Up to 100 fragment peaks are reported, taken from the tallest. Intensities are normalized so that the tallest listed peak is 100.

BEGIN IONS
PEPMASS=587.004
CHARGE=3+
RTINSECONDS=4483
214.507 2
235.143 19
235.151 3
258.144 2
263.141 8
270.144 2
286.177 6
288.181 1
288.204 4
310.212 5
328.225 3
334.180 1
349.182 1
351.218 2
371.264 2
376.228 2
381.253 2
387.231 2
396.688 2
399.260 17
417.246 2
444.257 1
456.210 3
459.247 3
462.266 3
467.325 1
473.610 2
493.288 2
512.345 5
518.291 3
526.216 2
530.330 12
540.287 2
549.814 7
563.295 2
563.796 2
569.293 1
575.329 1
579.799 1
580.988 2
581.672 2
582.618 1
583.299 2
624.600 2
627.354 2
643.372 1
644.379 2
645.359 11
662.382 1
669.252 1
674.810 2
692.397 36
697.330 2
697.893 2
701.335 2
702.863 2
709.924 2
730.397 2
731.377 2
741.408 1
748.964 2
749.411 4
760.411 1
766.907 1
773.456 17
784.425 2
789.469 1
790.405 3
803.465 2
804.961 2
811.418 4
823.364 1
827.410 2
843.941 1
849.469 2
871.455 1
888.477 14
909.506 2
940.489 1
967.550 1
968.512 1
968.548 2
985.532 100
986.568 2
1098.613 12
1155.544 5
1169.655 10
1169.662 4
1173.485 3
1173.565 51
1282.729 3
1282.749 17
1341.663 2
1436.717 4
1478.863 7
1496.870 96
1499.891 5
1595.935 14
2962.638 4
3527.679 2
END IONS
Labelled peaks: 288.204 -> y2 +LR | 417.246 -> y3 +E | 530.330 -> y4 +I | 645.359 -> y5 +D | 773.456 -> y6 +K | 387.231 -> y6^2+ | 888.477 -> y7 +D | 985.532 -> y8 +P | 1098.613 -> y9 +L | 549.814 -> y9^2+ | 1169.655 -> y10 +A | 1282.729 -> y11 +L | 692.397 -> y12^2+ +T | 1496.870 -> y13 +L | 1595.935 -> y14 +V | 263.141 -> b2 +YV | 376.228 -> b3 +L | 986.568 -> b9 | 627.354 -> y5-H2O | 871.455 -> y7-NH3 | 968.512 -> y8-NH3 | 1478.863 -> y13-H2O | 789.469 -> y14-H2O^2+ | 968.548 -> b9-H2O | 784.425 -> b14-NH3^2+ | 235.143 -> a2 | 286.177 -> int(TLA) | 310.212 -> int(LTL-H2O) | 328.225 -> int(LTL) | 399.260 -> int(LTLA) | 456.210 -> int(PDKD) | 569.293 -> int(PDKDI)
Sequence: YVLTLALPDKDIELR
Probability: 0.99
Chemical formula: C81H135N19O24; Bonds covered: 13 of 14; Order taken from the database: L14-R15

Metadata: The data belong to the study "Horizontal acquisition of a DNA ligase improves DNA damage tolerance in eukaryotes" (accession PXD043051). The material is from Adineta vaga. The enzyme used for digestion was trypsin. Note that the instrument was timsTOF Pro.